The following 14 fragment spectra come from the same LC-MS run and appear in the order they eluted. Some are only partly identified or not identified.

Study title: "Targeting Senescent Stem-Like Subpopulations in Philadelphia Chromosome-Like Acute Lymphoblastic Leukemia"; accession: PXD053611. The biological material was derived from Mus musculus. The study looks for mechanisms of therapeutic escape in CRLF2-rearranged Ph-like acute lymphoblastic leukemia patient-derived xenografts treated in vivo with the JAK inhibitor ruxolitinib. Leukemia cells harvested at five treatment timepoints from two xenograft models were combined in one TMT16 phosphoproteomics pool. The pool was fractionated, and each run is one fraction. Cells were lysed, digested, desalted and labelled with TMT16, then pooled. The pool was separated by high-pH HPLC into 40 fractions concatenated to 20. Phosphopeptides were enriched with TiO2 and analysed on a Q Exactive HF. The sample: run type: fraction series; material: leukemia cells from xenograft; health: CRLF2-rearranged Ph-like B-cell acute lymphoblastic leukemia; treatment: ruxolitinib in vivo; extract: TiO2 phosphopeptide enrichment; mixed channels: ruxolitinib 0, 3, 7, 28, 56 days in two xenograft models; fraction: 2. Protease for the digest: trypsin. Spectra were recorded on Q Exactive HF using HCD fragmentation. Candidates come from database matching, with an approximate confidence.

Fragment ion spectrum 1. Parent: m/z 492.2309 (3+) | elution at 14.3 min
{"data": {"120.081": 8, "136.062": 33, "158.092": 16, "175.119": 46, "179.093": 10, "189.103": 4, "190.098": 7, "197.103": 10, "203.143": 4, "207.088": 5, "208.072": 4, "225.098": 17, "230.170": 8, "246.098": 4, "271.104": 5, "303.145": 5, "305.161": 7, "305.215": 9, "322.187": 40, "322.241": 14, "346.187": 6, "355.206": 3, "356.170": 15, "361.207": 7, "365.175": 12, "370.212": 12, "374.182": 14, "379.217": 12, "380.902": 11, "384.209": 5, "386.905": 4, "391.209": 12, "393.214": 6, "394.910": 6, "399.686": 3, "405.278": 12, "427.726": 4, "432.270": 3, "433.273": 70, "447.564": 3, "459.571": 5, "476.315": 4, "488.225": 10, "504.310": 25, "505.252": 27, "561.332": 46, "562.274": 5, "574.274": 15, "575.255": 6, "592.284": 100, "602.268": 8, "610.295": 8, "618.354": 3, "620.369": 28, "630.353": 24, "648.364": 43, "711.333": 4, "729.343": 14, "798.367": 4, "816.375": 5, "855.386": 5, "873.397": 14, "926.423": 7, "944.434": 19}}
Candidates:
- [TMTpro]-QAGSHSNS[Phospho]FR (confidence 0.98)
Peaks accounted for:
  175.119 y1
  322.187 y2
  433.273 b1
  504.310 b2
  561.332 b3
  648.364 b4
  393.214 b5^2+
  158.092 y1-NH3
  305.161 y2-NH3
  391.209 y3-H3PO4
  505.252 y4-H3PO4
  592.284 y5-H3PO4
  729.343 y6-H3PO4
  365.175 y6-H3PO4^2+
  816.375 y7-H3PO4
  873.397 y8-H3PO4
  944.434 y9-H3PO4
  630.353 b4-H2O
  384.209 b5-H2O^2+
  427.726 b6-H2O^2+
  405.278 a1
  476.315 a2
  620.369 a4
  459.571 parent-H3PO4^3+
  197.103 int SH-CO
  207.088 int SH-H2O
  225.098 int SH
  120.081 immonium F
  305.215 tag ion

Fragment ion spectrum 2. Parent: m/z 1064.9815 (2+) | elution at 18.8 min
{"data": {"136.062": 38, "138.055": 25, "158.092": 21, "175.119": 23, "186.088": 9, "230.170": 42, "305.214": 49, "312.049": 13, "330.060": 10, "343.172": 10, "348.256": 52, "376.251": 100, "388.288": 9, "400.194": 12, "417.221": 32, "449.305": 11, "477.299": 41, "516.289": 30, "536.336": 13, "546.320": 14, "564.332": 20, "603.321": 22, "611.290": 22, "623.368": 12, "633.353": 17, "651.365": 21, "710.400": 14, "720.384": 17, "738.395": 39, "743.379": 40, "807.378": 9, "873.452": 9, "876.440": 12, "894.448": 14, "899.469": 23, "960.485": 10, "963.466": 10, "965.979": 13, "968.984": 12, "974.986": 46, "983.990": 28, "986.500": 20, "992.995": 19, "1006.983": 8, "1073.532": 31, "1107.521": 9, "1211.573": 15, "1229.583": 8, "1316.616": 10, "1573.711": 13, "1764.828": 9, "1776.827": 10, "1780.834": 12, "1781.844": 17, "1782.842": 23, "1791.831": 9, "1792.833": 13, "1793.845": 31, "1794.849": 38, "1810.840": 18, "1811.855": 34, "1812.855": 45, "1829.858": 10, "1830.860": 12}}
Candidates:
- [TMTpro]-ATSSSS[Phospho]SSSGVGM[Oxidation]SVGQGR (confidence 0.30)
- [TMTpro]-ATSSSSS[Phospho]SSGVGM[Oxidation]SVGQGR (confidence 0.25)
- [TMTpro]-ATSSSSSSS[Phospho]GVGM[Oxidation]SVGQGR (confidence 0.25)
- [TMTpro]-ATSSSSSS[Phospho]SGVGM[Oxidation]SVGQGR (confidence 0.15)
Peaks accounted for (top candidate):
  175.119 y1
  417.221 y4
  516.289 y5
  603.321 y6
  807.378 y8
  963.466 y10
  376.251 b1
  477.299 b2
  564.332 b3
  651.365 b4
  738.395 b5
  158.092 y1-NH3
  343.172 y3-NH3
  400.194 y4-NH3
  743.379 y8-CH4SO
  899.469 y10-CH4SO
  986.500 y11-CH4SO
  1073.532 y12-CH4SO
  546.320 b3-H2O
  633.353 b4-H2O
  720.384 b5-H2O
  894.448 b7-H3PO4
  348.256 a1
  449.305 a2
  536.336 a3
  623.368 a4
  710.400 a5
  305.214 tag ion

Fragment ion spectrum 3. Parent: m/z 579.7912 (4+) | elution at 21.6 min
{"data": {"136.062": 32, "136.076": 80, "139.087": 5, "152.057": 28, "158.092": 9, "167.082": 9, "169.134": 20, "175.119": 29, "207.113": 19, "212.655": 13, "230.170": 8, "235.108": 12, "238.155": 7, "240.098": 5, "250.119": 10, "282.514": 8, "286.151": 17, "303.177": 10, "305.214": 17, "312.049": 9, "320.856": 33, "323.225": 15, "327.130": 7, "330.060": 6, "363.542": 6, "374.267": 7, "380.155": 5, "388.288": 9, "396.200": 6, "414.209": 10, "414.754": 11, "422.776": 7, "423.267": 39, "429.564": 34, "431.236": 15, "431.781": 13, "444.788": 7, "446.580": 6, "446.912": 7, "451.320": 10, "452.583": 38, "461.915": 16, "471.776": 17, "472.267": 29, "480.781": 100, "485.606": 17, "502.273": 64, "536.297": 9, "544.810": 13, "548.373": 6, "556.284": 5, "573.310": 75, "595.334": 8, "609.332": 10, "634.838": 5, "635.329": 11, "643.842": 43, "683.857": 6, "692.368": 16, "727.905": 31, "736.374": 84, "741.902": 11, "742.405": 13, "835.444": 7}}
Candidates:
- [TMTpro]-RRLDDQES[Phospho]PVYAAQQR (confidence 0.99)
Peaks accounted for:
  175.119 y1
  303.177 y2
  431.236 y3
  502.273 y4
  573.310 y5
  736.374 y6
  835.444 y7
  423.267 b4^2+
  282.514 b4^3+
  480.781 b5^2+
  320.856 b5^3+
  544.810 b6^2+
  363.542 b6^3+
  609.332 b7^2+
  158.092 y1-NH3
  286.151 y2-NH3
  414.209 y3-NH3
  556.284 y5-NH3
  414.754 b4-NH3^2+
  471.776 b5-H2O^2+
  472.267 b5-NH3^2+
  536.297 b6-NH3^2+
  643.842 b8-H3PO4^2+
  692.368 b9-H3PO4^2+
  741.902 b10-H3PO4^2+
  207.113 int YA-CO
  235.108 int YA
  136.076 immonium Y
  305.214 tag ion
  742.405 b10-H3PO4^2+ isotope

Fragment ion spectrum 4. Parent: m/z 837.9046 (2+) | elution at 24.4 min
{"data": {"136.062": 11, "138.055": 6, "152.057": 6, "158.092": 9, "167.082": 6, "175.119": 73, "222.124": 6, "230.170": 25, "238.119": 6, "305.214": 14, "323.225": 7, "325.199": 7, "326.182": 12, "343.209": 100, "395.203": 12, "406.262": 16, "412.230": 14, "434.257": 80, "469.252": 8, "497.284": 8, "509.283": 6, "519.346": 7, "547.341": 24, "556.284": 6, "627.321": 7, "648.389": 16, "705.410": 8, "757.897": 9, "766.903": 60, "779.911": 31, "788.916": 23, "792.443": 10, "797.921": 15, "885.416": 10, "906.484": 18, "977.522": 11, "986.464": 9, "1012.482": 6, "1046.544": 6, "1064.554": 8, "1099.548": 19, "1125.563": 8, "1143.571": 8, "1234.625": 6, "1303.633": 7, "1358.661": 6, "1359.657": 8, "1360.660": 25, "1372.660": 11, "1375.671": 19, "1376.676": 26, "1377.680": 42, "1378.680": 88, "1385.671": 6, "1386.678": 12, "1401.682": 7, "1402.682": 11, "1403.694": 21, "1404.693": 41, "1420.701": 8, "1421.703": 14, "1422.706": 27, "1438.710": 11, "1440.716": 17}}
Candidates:
- [TMTpro]-ELTGSNASTS[Phospho]PAR (confidence 0.98)
Peaks accounted for:
  175.119 y1
  343.209 y3
  434.257 b1
  547.341 b2
  648.389 b3
  705.410 b4
  792.443 b5
  906.484 b6
  977.522 b7
  1064.554 b8
  158.092 y1-NH3
  325.199 y3-H2O
  326.182 y3-NH3
  412.230 y4-H3PO4
  1143.571 y12-H3PO4
  1046.544 b8-H2O
  1234.625 b10-H3PO4
  406.262 a1
  519.346 a2
  788.916 parent-H3PO4^2+
  305.214 tag ion

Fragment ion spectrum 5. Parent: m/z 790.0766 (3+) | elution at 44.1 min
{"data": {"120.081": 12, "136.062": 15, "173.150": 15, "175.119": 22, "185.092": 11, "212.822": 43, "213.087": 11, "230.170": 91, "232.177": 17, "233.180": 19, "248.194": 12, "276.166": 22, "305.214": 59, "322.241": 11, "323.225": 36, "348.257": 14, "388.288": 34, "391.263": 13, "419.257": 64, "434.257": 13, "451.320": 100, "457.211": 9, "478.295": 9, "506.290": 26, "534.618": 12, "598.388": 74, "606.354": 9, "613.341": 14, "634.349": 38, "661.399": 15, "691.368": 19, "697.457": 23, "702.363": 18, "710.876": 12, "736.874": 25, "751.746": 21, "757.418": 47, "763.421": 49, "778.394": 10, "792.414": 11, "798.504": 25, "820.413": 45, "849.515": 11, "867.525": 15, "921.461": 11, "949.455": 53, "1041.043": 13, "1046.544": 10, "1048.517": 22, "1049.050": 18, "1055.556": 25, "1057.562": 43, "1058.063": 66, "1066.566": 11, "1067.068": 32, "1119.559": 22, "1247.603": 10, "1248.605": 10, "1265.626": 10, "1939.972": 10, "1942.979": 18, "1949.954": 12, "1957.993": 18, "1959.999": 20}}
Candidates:
- [TMTpro]-NSQGEEVAQRS[Phospho]TVFK[TMTpro] (confidence 0.99)
Peaks accounted for:
  451.320 y1
  598.388 y2
  697.457 y3
  798.504 y4
  1949.954 y14
  419.257 b1
  506.290 b2
  634.349 b3
  691.368 b4
  820.413 b5
  949.455 b6
  1048.517 b7
  1119.559 b8
  702.363 b10^2+
  867.525 y5-H3PO4
  661.399 y9-H3PO4^2+
  736.874 b11-H3PO4^2+
  391.263 a1
  478.295 a2
  606.354 a3
  792.414 a5
  921.461 a6
  757.418 parent-H3PO4^3+
  120.081 immonium F
  305.214 tag ion

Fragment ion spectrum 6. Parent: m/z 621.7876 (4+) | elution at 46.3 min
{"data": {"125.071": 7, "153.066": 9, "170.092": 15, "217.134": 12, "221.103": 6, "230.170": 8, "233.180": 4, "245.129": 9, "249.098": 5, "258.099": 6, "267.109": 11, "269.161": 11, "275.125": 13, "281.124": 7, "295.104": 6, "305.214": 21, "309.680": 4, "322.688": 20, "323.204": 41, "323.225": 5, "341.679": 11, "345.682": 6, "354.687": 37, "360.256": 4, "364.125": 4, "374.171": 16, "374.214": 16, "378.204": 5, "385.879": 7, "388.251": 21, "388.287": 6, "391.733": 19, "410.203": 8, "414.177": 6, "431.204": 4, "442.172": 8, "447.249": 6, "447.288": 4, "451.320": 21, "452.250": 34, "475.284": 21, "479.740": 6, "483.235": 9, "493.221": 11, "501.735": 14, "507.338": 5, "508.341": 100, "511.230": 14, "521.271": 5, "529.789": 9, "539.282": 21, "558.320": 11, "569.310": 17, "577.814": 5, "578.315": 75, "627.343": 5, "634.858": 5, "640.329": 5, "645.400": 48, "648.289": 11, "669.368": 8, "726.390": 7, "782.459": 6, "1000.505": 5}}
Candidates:
- [TMTpro]-M[Oxidation]STS[Phospho]QNS[Phospho]IPFEHHGK[TMTpro] (confidence 0.95)
Peaks accounted for:
  451.320 y1
  508.341 y2
  645.400 y3
  323.204 y3^2+
  782.459 y4
  391.733 y4^2+
  529.789 y6^2+
  578.315 y7^2+
  385.879 y7^3+
  634.858 y8^2+
  452.250 b1
  539.282 b2
  640.329 b3
  447.249 y5-H2O^2+
  569.310 y7-H2O^2+
  669.368 y9-H3PO4^2+
  726.390 y10-H3PO4^2+
  475.284 b2-CH4SO
  521.271 b2-H2O
  217.134 int PF-CO
  245.129 int PF
  249.098 int EH-H2O
  267.109 int EH
  275.125 int HH
  374.171 int PFE
  414.177 int FEH
  511.230 int PFEH
  648.289 int PFEHH
  305.214 tag ion

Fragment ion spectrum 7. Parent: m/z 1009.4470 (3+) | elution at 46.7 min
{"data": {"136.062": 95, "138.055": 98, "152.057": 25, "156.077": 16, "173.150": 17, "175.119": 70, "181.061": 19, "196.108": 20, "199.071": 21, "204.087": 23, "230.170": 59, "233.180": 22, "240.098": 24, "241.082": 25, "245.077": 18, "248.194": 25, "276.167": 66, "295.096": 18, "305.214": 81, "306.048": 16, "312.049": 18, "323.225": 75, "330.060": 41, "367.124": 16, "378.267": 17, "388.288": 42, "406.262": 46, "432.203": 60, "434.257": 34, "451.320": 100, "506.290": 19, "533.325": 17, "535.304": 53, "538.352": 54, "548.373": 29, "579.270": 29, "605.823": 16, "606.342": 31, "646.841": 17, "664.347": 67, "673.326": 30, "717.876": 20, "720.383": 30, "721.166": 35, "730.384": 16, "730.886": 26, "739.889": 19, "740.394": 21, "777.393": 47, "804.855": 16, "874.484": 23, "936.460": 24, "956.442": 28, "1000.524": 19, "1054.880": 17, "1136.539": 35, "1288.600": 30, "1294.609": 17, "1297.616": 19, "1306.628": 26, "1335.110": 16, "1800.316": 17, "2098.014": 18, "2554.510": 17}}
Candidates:
- [TMTpro]-TEANSEEAM[Oxidation]S[Phospho]PATS[Phospho]EK[TMTpro]FPC[Carbamidomethyl]R (confidence 0.60)
- [TMTpro]-TEANSEEAM[Oxidation]S[Phospho]PAT[Phospho]SEK[TMTpro]FPC[Carbamidomethyl]R (confidence 0.35)
Peaks accounted for (top candidate):
  175.119 y1
  432.203 y3
  579.270 y4
  506.290 y5^2+
  406.262 b1
  535.304 b2
  606.342 b3
  720.383 b4
  936.460 b6
  1136.539 b8
  739.889 y10-H3PO4^2+
  378.267 a1
  305.214 tag ion
  740.394 y10-H3PO4^2+ isotope

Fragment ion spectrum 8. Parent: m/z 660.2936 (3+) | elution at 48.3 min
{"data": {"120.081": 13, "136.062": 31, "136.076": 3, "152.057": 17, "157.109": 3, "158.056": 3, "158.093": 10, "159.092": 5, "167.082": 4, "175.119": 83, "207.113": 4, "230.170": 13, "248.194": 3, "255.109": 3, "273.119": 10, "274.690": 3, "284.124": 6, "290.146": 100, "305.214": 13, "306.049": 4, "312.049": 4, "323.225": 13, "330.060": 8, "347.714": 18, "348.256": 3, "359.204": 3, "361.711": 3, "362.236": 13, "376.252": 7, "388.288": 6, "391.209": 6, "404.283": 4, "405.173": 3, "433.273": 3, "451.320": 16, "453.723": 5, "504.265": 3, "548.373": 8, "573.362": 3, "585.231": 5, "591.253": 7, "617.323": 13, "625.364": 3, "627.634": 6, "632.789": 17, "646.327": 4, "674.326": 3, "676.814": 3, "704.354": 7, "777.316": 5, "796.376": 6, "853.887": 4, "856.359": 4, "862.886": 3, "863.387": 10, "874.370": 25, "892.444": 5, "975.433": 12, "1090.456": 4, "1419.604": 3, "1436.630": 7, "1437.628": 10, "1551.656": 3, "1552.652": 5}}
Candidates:
- [TMTpro]-AGS[Phospho]DSFRPGEWDDR (confidence 0.98)
Peaks accounted for:
  175.119 y1
  290.146 y2
  405.173 y3
  591.253 y4
  777.316 y6
  874.370 y7
  632.789 y10^2+
  376.252 b1
  433.273 b2
  157.109 y1-H2O
  158.093 y1-NH3
  273.119 y2-NH3
  856.359 y7-H2O
  617.323 b4-H3PO4
  704.354 b5-H3PO4
  504.265 b7-H3PO4^2+
  796.376 b12-H3PO4^2+
  853.887 b13-H3PO4^2+
  348.256 a1
  627.634 parent-H3PO4^3+
  284.124 int PGE
  391.209 int SFR
  585.231 int PGEWD
  120.081 immonium F
  159.092 immonium W
  305.214 tag ion

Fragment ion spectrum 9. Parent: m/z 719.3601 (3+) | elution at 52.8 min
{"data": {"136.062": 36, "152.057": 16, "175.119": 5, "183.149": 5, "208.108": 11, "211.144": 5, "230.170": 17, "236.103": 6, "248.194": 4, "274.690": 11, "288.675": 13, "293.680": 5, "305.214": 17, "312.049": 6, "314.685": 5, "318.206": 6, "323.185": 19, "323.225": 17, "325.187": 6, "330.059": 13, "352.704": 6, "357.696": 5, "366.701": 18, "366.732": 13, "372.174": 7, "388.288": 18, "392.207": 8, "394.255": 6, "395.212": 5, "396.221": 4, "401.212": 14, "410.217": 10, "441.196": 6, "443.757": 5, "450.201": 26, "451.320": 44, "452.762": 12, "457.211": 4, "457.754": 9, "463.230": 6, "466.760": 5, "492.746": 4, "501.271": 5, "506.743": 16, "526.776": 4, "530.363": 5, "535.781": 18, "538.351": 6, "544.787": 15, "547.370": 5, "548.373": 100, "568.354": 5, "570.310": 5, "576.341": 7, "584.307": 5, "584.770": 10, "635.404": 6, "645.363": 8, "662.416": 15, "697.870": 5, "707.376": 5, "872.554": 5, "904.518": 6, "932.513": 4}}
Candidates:
- [TMTpro]-RDS[Phospho]SSLSS[Phospho]PLNPK[TMTpro] (confidence 0.70)
- [TMTpro]-RDS[Phospho]SSLS[Phospho]SPLNPK[TMTpro] (confidence 0.20)
- [TMTpro]-RDS[Phospho]SS[Phospho]LSSPLNPK[TMTpro] (confidence 0.05)
Peaks accounted for (top candidate):
  451.320 y1
  548.373 y2
  274.690 y2^2+
  662.416 y3
  872.554 y5
  707.376 y10^2+
  576.341 b2
  288.675 b2^2+
  372.174 b3^2+
  530.363 y2-H2O
  645.363 b3-H3PO4
  323.185 b3-H3PO4^2+
  366.701 b4-H3PO4^2+
  410.217 b5-H3PO4^2+
  450.201 b5-H2O^2+
  932.513 b6-H3PO4
  466.760 b6-H3PO4^2+
  506.743 b6-H2O^2+
  183.149 int PL-CO
  211.144 int PL
  325.187 int PLN
  305.214 tag ion

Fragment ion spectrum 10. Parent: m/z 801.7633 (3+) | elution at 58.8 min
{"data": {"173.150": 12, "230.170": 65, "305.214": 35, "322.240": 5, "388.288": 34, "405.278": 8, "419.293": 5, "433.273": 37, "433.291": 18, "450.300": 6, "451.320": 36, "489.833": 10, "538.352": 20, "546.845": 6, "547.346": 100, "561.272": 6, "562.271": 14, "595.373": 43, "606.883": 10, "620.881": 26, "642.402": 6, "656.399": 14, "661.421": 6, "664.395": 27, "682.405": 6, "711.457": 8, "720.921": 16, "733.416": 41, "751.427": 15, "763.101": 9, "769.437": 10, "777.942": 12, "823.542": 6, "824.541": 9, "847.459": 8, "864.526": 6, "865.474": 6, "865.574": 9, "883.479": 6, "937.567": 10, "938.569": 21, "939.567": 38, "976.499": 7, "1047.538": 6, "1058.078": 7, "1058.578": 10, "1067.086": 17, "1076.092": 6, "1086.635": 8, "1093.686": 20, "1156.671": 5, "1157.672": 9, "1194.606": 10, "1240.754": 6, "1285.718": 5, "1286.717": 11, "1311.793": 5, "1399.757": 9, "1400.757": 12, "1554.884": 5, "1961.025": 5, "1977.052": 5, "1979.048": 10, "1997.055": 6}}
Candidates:
- [TMTpro]-QK[TMTpro]LDFAENS[Phospho]SGSK[TMTpro] (confidence 0.70)
- [TMTpro]-QK[TMTpro]LDFAENSS[Phospho]GSK[TMTpro] (confidence 0.30)
Peaks accounted for (top candidate):
  451.320 y1
  538.352 y2
  595.373 y3
  682.405 y4
  433.273 b1
  865.574 b2
  433.291 b2^2+
  489.833 b3^2+
  1093.686 b4
  547.346 b4^2+
  1240.754 b5
  620.881 b5^2+
  1311.793 b6
  656.399 b6^2+
  720.921 b7^2+
  1554.884 b8
  777.942 b8^2+
  664.395 y4-H2O
  751.427 y5-H3PO4
  865.474 y6-H3PO4
  405.278 a1
  661.421 int K[TMTpro]LD
  305.214 tag ion

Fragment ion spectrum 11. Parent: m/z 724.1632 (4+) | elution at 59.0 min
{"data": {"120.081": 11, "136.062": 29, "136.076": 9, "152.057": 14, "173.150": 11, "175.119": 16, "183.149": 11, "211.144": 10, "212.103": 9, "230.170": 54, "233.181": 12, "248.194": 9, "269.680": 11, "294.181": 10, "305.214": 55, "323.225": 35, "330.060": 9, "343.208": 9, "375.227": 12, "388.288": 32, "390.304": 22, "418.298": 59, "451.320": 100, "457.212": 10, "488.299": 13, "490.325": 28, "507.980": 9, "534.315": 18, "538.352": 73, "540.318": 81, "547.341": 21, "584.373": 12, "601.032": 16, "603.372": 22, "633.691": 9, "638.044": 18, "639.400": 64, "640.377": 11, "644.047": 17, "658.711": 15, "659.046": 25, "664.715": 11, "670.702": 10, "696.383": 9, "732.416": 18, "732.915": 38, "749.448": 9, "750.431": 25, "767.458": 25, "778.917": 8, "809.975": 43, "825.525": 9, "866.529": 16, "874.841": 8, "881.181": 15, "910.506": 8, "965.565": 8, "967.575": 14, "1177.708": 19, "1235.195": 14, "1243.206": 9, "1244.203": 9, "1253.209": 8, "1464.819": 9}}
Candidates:
- [TMTpro]-LEK[TMTpro]PETRSS[Phospho]PITVQTSK[TMTpro] (confidence 0.80)
- [TMTpro]-LEK[TMTpro]PETRS[Phospho]SPITVQTSK[TMTpro] (confidence 0.15)
- [TMTpro]-LEK[TMTpro]PET[Phospho]RSSPITVQTSK[TMTpro] (confidence 0.05)
Peaks accounted for (top candidate):
  451.320 y1
  538.352 y2
  269.680 y2^2+
  639.400 y3
  767.458 y4
  866.529 y5
  967.575 y6
  1177.708 y8
  418.298 b1
  547.341 b2
  490.325 b3^2+
  603.372 b5^2+
  488.299 b7^3+
  749.448 y4-H2O
  750.431 y4-NH3
  375.227 y4-H2O^2+
  809.975 b9-H3PO4^2+
  965.565 b12-H3PO4^2+
  390.304 a1
  183.149 int PI-CO
  211.144 int PI
  305.214 tag ion

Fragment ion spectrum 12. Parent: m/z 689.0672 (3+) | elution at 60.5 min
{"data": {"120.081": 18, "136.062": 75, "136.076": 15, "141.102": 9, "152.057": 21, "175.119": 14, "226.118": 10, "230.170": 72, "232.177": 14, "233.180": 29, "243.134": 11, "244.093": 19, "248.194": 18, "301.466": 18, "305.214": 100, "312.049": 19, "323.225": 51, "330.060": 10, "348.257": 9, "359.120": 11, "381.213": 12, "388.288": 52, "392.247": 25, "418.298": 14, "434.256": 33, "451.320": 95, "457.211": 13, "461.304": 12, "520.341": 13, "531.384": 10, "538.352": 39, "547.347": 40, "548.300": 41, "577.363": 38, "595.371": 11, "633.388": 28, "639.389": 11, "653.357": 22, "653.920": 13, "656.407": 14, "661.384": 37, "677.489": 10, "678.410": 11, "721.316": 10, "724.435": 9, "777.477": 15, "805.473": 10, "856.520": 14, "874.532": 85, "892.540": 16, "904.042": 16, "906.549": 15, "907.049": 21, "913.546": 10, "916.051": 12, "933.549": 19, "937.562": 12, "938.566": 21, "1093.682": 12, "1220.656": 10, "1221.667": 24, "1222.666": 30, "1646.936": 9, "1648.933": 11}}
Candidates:
- [TMTpro]-ENIK[TMTpro]PSLGS[Phospho]K[TMTpro] (confidence 0.75)
- [TMTpro]-ENIK[TMTpro]PS[Phospho]LGSK[TMTpro] (confidence 0.20)
Peaks accounted for (top candidate):
  451.320 y1
  434.256 b1
  548.300 b2
  661.384 b3
  1093.682 b4
  547.347 b4^2+
  639.389 b6^2+
  724.435 b8^2+
  520.341 y2-H3PO4
  577.363 y3-H3PO4
  777.477 y5-H3PO4
  874.532 y6-H3PO4
  653.920 y7-H3PO4^2+
  633.388 a3
  656.407 parent-H3PO4^3+
  305.214 tag ion

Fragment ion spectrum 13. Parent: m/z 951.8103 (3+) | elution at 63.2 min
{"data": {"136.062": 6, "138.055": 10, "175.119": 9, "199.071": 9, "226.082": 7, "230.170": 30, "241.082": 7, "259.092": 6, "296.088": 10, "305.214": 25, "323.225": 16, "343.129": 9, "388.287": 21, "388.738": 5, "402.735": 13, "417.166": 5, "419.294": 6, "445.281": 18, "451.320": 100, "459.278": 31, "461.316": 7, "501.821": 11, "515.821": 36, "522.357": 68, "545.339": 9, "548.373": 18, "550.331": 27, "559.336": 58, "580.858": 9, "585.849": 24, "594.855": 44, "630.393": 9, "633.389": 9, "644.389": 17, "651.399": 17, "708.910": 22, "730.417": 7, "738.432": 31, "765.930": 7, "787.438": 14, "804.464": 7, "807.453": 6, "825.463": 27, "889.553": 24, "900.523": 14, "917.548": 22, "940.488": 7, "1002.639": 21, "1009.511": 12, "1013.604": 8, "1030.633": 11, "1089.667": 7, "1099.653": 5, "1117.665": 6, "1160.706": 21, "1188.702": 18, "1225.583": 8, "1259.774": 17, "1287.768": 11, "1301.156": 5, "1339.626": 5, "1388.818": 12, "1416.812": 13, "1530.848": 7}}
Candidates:
- [TMTpro]-RASQGLISAVENSES[Phospho]DSSEAK[TMTpro] (confidence 0.95)
Peaks accounted for:
  451.320 y1
  522.357 y2
  651.399 y3
  738.432 y4
  825.463 y5
  940.488 y6
  461.316 b1
  804.464 b5
  402.735 b5^2+
  917.548 b6
  459.278 b6^2+
  1030.633 b7
  515.821 b7^2+
  1117.665 b8
  559.336 b8^2+
  1188.702 b9
  594.855 b9^2+
  1287.768 b10
  644.389 b10^2+
  1416.812 b11
  708.910 b11^2+
  1530.848 b12
  765.930 b12^2+
  633.389 y3-H2O
  807.453 y5-H2O
  1009.511 y7-H3PO4
  1225.583 y9-H3PO4
  1339.626 y10-H3PO4
  730.417 b4-NH3
  787.438 b5-NH3
  900.523 b6-NH3
  1013.604 b7-NH3
  1099.653 b8-H2O
  550.331 b8-H2O^2+
  585.849 b9-H2O^2+
  889.553 a6
  1002.639 a7
  1089.667 a8
  1160.706 a9
  1259.774 a10
  1388.818 a11
  305.214 tag ion

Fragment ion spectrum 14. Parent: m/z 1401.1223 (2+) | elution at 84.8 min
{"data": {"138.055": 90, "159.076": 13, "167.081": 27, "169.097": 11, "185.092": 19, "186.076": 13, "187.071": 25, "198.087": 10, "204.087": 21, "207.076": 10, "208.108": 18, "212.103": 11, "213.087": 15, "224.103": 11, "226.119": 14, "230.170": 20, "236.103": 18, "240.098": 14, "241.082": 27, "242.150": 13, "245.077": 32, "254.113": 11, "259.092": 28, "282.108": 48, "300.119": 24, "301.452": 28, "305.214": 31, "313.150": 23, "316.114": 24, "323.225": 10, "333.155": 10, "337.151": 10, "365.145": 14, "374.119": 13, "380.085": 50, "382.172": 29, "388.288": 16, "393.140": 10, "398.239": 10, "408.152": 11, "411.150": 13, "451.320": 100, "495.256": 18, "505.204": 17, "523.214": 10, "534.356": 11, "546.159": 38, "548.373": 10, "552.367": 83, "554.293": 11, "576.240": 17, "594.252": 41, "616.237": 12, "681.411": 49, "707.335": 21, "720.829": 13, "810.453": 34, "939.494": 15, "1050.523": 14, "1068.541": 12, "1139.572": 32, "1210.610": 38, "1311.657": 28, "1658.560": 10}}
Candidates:
- [Acetyl]-AADEEPDS[Phospho]PSGALQTAAEEEETK[TMTpro] (confidence 0.75)
- [Acetyl]-AADEEPDSPS[Phospho]GALQTAAEEEETK[TMTpro] (confidence 0.10)
Peaks accounted for (top candidate):
  451.320 y1
  552.367 y2
  681.411 y3
  810.453 y4
  939.494 y5
  1068.541 y6
  1139.572 y7
  1210.610 y8
  1311.657 y9
  185.092 b2
  300.119 b3
  534.356 y2-H2O
  1050.523 y6-H2O
  167.081 b2-H2O
  282.108 b3-H2O
  411.150 b4-H2O
  242.150 int GAL
  313.150 int PSGA
  316.114 int ADE
  374.119 int DEE
  380.085 int PDS[Phospho]
  554.293 int PSGALQ
  305.214 tag ion